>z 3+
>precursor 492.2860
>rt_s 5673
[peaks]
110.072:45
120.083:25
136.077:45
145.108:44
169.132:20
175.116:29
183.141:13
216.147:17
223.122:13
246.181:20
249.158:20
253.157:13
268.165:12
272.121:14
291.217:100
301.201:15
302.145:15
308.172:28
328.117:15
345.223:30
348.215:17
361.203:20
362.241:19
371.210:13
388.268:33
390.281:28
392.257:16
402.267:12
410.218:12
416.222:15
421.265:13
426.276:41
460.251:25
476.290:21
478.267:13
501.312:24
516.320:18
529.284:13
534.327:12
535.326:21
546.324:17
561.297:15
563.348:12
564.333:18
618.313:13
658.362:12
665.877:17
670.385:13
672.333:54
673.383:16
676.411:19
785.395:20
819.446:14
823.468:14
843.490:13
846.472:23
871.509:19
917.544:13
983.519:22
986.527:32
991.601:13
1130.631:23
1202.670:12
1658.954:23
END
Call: (itraq4)-YILRLPDDAVR (firm)
Mods: an iTRAQ 4-plex tag on the N-terminus | Calculated mass: 1473.8425 Da | Error: -4.3 ppm | Intensity explained: 23% | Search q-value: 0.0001 | Source protein: Carboxysome shell carbonic anhydrase (csoS3, Q9X5Z3) | Protein positions: 196-206
Peaks accounted for: y1 at 175.116; y3 at 345.223; y4 at 460.251; y6 at 672.333; b1 at 308.172; b5^2 at 402.267; b8 at 1130.631; b3-H2O at 516.320; Imm-Y at 136.077; whole tag at 145.108

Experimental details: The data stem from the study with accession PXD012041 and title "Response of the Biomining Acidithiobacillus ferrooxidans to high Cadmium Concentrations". The specimen is from Acidithiobacillus ferrooxidans ATCC 53993. Sample details: strain: ATCC 53993; material: cells; itraq mix: control (114), adapted to 100 mM CdSO4 (115), 60 min shock in 75 mM CdSO4 (116). Proteolytic enzyme: trypsin. The instrument used was TripleTOF 5600.